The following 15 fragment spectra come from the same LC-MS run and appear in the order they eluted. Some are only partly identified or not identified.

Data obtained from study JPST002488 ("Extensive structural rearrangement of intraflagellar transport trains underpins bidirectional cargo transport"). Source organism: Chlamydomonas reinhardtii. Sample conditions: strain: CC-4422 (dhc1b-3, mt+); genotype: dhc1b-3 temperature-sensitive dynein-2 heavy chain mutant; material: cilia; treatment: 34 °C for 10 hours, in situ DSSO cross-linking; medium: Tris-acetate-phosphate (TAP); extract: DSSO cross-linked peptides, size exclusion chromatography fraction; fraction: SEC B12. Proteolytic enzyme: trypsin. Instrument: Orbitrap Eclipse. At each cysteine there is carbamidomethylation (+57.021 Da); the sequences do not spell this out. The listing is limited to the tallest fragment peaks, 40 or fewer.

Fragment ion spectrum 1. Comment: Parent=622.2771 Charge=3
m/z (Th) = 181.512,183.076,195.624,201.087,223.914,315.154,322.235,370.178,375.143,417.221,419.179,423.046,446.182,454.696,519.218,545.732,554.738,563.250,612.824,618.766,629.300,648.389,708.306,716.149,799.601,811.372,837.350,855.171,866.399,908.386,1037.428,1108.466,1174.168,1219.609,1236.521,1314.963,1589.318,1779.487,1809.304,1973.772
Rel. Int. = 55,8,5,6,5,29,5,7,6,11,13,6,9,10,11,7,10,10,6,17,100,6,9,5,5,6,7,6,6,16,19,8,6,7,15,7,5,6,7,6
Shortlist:
* AHGQGQEEAEAQPDGQGR	90%
Error: -0.1 ppm
Labelled peaks: {"183.076": "int(EA-H2O)", "201.087": "int(EA)", "315.154": "y(6)^2+", "370.178": "y(7)-H2O^2+", "417.221": "y(4)", "419.179": "b(8)^2+", "446.182": "b(9)-NH3^2+", "454.696": "b(9)^2+", "519.218": "b(10)^2+", "545.732": "b(11)-H2O^2+", "554.738": "b(11)^2+", "618.766": "b(12)^2+", "629.300": "y(6)", "708.306": "b(7)", "811.372": "y(8)-NH3", "837.350": "b(8)", "908.386": "b(9)", "1037.428": "b(10)", "1108.466": "b(11)", "1236.521": "b(12)"}

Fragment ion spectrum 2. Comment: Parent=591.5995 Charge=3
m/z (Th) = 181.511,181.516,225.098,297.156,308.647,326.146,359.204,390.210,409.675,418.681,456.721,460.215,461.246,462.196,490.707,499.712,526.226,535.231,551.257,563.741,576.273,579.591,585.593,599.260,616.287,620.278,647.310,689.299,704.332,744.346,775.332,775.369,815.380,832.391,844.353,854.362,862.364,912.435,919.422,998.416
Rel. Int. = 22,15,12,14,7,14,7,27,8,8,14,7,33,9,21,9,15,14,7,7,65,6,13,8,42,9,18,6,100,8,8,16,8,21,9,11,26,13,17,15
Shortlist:
* SHTPGASSESGAGADAGSAR	99%
Error: +2.6 ppm
Labelled peaks: {"225.098": "b(2)", "326.146": "b(3)", "390.210": "y(4)", "418.681": "b(9)-H2O^2+", "460.215": "y(11)^2+", "461.246": "y(5)", "462.196": "b(10)-H2O^2+", "490.707": "b(11)-H2O^2+", "499.712": "b(11)^2+", "526.226": "b(12)-H2O^2+", "535.231": "b(12)^2+", "551.257": "b(6)", "563.741": "b(13)^2+", "576.273": "y(6)", "585.593": "prec-H2O^3+", "599.260": "b(14)^2+", "620.278": "b(7)-H2O", "647.310": "y(7)", "704.332": "y(8)", "775.369": "y(9)", "832.391": "y(10)", "854.362": "b(9)", "919.422": "y(11)", "998.416": "b(11)"}

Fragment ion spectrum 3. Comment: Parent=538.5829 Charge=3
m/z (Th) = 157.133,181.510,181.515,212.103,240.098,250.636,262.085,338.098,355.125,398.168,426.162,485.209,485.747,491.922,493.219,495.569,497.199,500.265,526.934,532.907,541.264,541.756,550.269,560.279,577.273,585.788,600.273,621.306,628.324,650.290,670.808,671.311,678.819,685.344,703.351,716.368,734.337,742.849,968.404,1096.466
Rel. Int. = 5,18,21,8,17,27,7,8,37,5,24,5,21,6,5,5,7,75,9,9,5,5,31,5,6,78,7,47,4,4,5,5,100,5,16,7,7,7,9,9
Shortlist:
* EQDAAEREGQPMPR	99%
Error: +0.3 ppm
Labelled peaks: {"240.098": "b(2)-H2O", "250.636": "y(4)^2+", "355.125": "b(3)-H2O", "426.162": "b(4)-H2O", "485.747": "y(8)^2+", "495.569": "y(13)^3+", "497.199": "b(5)-H2O", "500.265": "y(4)", "532.907": "prec-NH3^3+", "541.264": "y(9)-H2O^2+", "541.756": "y(9)-NH3^2+", "550.269": "y(9)^2+", "577.273": "y(10)-NH3^2+", "585.788": "y(10)^2+", "621.306": "y(11)^2+", "628.324": "y(5)", "678.819": "y(12)^2+", "685.344": "y(6)", "734.337": "y(13)-NH3^2+", "742.849": "y(13)^2+", "968.404": "b(9)-H2O", "1096.466": "b(10)-H2O"}

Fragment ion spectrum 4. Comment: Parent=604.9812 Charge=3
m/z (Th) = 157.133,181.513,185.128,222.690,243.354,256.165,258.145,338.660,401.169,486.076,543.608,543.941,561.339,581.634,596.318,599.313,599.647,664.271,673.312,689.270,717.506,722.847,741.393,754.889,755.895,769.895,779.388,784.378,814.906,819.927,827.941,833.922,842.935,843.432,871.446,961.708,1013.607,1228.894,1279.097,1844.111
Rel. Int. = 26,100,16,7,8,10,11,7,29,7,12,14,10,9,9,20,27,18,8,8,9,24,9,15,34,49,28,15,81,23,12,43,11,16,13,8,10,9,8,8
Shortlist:
* ALAIVRPPGHHAECER	99%
Error: +0.2 ppm
Labelled peaks: {"157.133": "a(2)", "185.128": "b(2)", "256.165": "b(3)", "401.169": "y(6)^2+", "543.608": "y(14)^3+", "543.941": "y(14)^3+ 13C", "664.271": "y(5)", "673.312": "y(11)^2+", "722.847": "y(12)^2+", "779.388": "y(13)^2+", "814.906": "y(14)^2+", "871.446": "y(15)^2+"}

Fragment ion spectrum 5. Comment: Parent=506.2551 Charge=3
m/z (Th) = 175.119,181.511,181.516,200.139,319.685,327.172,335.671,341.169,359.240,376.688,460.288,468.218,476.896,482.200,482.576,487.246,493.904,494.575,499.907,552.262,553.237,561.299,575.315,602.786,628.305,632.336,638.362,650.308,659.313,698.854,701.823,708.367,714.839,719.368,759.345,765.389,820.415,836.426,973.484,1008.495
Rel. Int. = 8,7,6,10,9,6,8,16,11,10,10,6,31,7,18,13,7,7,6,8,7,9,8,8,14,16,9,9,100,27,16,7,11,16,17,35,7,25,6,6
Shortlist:
* AKGSAEHAGFSDLAR	99%
Error: +0.3 ppm
Labelled peaks: {"175.119": "y(1)", "200.139": "b(2)", "341.169": "b(7)^2+", "359.240": "y(3)", "376.688": "b(8)^2+", "482.576": "y(14)^3+", "487.246": "y(9)^2+", "561.299": "y(5)", "650.308": "y(13)-H2O^2+", "659.313": "y(13)^2+", "708.367": "y(6)", "765.389": "y(7)", "836.426": "y(8)", "973.484": "y(9)"}
Apparently also in the isolation window: LPCHSTTSGDATLR (3+, m/z 505.91): y(4) 460.288, y(5) 575.315, y(6) 632.336, y(7) 719.368, y(8) 820.415, y(10) 1008.495

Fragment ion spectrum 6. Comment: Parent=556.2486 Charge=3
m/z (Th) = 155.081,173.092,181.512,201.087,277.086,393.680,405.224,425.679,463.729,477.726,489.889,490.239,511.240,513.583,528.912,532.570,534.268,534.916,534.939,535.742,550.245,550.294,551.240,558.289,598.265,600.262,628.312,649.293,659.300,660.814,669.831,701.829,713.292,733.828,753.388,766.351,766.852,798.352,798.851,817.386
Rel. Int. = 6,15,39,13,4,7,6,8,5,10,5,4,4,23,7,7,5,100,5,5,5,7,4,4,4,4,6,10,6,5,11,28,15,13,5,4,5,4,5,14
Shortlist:
* AEM(ox)ARLEHDEFM(ox)R	90%
Error: +0.0 ppm
Labelled peaks: {"173.092": "a(2)", "201.087": "b(2)", "393.680": "y(6)-CH4SO^2+", "405.224": "y(3)-CH4SO", "425.679": "y(6)^2+", "477.726": "b(8)^2+", "532.570": "y(12)^3+", "534.268": "y(4)-CH4SO", "534.916": "prec-CH4SO^3+", "550.245": "prec-H2O^3+", "598.265": "y(4)", "649.293": "y(5)-CH4SO", "701.829": "y(11)-CH4SO^2+", "713.292": "y(5)", "733.828": "y(11)^2+", "753.388": "b(7)-CH4SO", "766.351": "y(12)-CH4SO^2+", "766.852": "y(12)-CH4SO^2+ 13C", "798.352": "y(12)^2+", "798.851": "y(12)^2+ 13C", "817.386": "b(7)"}

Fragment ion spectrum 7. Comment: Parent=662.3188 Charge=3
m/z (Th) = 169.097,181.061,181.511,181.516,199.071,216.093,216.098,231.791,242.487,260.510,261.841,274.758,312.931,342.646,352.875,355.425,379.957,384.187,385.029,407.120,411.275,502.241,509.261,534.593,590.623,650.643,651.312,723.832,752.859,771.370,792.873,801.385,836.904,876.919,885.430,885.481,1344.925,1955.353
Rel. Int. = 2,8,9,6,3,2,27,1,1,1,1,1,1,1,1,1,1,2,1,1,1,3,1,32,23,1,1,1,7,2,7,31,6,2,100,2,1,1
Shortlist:
* SQPAPPMMQSSQQQQRR	90%
Error: -1.1 ppm
Labelled peaks: {"169.097": "int(PA)", "199.071": "b(2)-NH3", "216.098": "b(2)", "384.187": "b(4)", "509.261": "y(8)^2+", "590.623": "y(15)^3+", "752.859": "y(12)^2+", "792.873": "y(13)-NH3^2+", "801.385": "y(13)^2+", "836.904": "y(14)^2+", "876.919": "y(15)-NH3^2+", "885.430": "y(15)^2+"}

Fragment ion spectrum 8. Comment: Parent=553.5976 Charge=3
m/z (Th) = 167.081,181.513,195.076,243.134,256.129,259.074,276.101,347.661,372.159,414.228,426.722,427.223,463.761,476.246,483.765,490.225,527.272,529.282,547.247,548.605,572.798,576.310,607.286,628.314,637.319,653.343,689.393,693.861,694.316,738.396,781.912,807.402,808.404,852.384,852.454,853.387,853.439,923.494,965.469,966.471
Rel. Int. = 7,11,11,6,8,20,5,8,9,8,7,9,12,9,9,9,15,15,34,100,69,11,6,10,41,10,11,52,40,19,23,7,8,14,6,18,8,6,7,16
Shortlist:
* IHQEETGGLFGGGGGDK	90%
Error: +0.8 ppm
Labelled peaks: {"347.661": "y(8)^2+", "490.225": "y(6)", "547.247": "y(7)", "694.316": "y(8)", "807.402": "y(9)", "852.384": "b(8)", "965.469": "b(9)"}

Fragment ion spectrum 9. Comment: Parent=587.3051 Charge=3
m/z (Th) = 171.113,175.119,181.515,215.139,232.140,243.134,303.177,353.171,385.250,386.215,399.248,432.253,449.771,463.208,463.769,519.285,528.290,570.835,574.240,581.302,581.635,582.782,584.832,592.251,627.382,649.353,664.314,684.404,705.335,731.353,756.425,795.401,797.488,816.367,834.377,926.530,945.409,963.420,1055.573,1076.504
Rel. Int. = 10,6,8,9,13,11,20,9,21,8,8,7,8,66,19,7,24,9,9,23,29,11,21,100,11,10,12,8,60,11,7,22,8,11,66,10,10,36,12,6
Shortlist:
* GLKKEQLEELECAGR	99%
Error: +0.0 ppm
Labelled peaks: {"171.113": "b(2)", "175.119": "y(1)", "215.139": "int(LE-CO)", "232.140": "y(2)", "243.134": "int(LE)", "303.177": "y(3)", "353.171": "y(6)^2+", "399.248": "b(7)^2+", "463.208": "y(4)", "463.769": "b(8)^2+", "519.285": "b(9)-H2O^2+", "528.290": "b(9)^2+", "574.240": "y(5)-H2O", "581.302": "prec-H2O^3+", "581.635": "prec-NH3^3+", "584.832": "b(10)^2+", "592.251": "y(5)", "649.353": "b(11)^2+", "684.404": "b(6)", "705.335": "y(6)", "731.353": "y(12)^2+", "795.401": "y(13)^2+", "797.488": "b(7)", "816.367": "y(7)-H2O", "834.377": "y(7)", "926.530": "b(8)", "945.409": "y(8)-H2O", "963.420": "y(8)", "1055.573": "b(9)", "1076.504": "y(9)"}

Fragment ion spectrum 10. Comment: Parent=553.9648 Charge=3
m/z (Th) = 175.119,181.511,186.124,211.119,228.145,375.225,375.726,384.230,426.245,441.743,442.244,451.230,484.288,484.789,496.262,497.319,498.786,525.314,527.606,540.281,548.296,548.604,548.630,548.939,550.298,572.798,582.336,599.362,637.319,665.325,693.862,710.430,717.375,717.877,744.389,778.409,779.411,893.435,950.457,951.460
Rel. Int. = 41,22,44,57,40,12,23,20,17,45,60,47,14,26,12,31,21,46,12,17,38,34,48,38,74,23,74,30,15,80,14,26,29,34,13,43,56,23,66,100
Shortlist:
* ARPTVGKGDLDVFER	99%
Error: -0.9 ppm
Labelled peaks: {"175.119": "y(1)", "186.124": "int(GK)", "211.119": "b(2)-NH3", "228.145": "b(2)", "375.225": "b(8)-H2O^2+", "384.230": "b(8)^2+", "426.245": "b(4)", "441.743": "b(9)^2+", "451.230": "y(3)", "497.319": "a(5)", "525.314": "b(5)", "550.298": "y(4)", "582.336": "b(6)", "665.325": "y(5)", "710.430": "b(7)", "778.409": "y(6)", "893.435": "y(7)", "950.457": "y(8)"}

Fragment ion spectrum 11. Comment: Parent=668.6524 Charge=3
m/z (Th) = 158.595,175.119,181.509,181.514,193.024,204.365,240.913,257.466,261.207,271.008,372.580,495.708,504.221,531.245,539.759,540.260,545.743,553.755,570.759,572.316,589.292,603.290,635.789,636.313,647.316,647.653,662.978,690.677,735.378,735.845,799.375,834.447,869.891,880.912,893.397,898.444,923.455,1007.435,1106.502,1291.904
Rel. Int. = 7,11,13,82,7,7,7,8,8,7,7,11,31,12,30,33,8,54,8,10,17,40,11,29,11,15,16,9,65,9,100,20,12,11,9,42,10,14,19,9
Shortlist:
* DKFRECGNVVYTNVM(ox)R	90%
Error: +0.0 ppm
Labelled peaks: {"175.119": "y(1)", "495.708": "b(8)-NH3^2+", "504.221": "b(8)^2+", "553.755": "b(9)^2+", "572.316": "y(5)-CH4SO", "603.290": "b(10)^2+", "636.313": "y(5)", "647.316": "prec-CH4SO^3+", "647.653": "prec-CH4SO^3+ 13C", "662.978": "prec-NH3^3+", "735.378": "y(6)-CH4SO", "799.375": "y(6)", "834.447": "y(7)-CH4SO", "880.912": "y(14)^2+", "893.397": "b(7)", "898.444": "y(7)", "1007.435": "b(8)", "1106.502": "b(9)"}

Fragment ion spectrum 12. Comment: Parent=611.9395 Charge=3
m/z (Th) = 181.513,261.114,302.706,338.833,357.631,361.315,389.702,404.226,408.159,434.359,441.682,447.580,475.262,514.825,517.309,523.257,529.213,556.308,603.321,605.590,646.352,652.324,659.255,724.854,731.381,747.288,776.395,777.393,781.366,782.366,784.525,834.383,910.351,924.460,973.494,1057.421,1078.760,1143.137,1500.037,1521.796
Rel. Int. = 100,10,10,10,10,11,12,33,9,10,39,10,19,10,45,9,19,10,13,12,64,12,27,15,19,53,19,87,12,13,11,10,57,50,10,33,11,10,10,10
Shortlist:
* CSYHQAYFMEIQTR	90%
Error: -0.4 ppm
Labelled peaks: {"404.226": "y(3)", "408.159": "int(FME)", "517.309": "y(4)", "529.213": "b(8)^2+", "646.352": "y(5)", "659.255": "b(10)^2+", "747.288": "b(6)", "777.393": "y(6)", "910.351": "b(7)", "924.460": "y(7)", "1057.421": "b(8)"}

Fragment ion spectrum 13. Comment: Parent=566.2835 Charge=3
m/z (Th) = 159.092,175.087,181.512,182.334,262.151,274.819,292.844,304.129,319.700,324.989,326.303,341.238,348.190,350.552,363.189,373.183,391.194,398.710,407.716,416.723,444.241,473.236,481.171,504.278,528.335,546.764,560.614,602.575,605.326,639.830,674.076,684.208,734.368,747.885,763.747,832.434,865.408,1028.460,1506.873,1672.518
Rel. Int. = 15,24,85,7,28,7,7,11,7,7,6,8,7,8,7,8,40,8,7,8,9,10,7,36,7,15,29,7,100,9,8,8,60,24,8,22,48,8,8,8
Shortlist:
* LKW(ox)TTWMETIESR	50%
* LKWTTW(ox)METIESR	50%
Labelled peaks for the first candidate: {"159.092": "imm W", "262.151": "y(2)", "304.129": "int(W(ox)T)", "373.183": "y(3)-H2O", "391.194": "y(3)", "407.716": "b(6)-H2O^2+", "416.723": "b(6)^2+", "473.236": "b(7)-H2O^2+", "504.278": "y(4)", "546.764": "b(8)^2+", "560.614": "prec-NH3^3+", "605.326": "y(5)", "734.368": "y(6)", "832.434": "b(6)", "865.408": "y(7)"}

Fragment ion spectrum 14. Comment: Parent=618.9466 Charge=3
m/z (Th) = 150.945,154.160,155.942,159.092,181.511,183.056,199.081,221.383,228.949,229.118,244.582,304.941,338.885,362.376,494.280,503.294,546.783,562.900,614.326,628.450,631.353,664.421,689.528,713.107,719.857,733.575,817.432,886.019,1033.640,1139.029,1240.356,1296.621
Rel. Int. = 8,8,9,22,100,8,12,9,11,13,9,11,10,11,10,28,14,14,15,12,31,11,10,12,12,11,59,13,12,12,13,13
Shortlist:
* VEDQMCFQWQSQLR	90%
Error: -0.5 ppm
Labelled peaks: {"159.092": "imm W", "229.118": "b(2)", "503.294": "y(4)", "546.783": "y(8)^2+", "614.326": "y(5)-NH3", "631.353": "y(5)", "817.432": "y(6)"}

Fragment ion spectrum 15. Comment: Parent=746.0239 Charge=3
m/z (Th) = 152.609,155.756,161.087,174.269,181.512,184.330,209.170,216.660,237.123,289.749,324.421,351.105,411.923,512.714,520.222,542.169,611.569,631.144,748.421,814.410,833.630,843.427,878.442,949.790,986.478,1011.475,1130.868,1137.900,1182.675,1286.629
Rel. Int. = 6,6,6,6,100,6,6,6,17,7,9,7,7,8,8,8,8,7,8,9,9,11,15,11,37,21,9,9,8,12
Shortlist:
* YTSEAGPIMFKPTMMFQTR	90%
Error: -1.2 ppm
Labelled peaks: {"237.123": "a(2)", "814.410": "y(13)^2+", "878.442": "y(15)^2+", "986.478": "y(17)^2+", "1011.475": "y(8)", "1286.629": "y(10)"}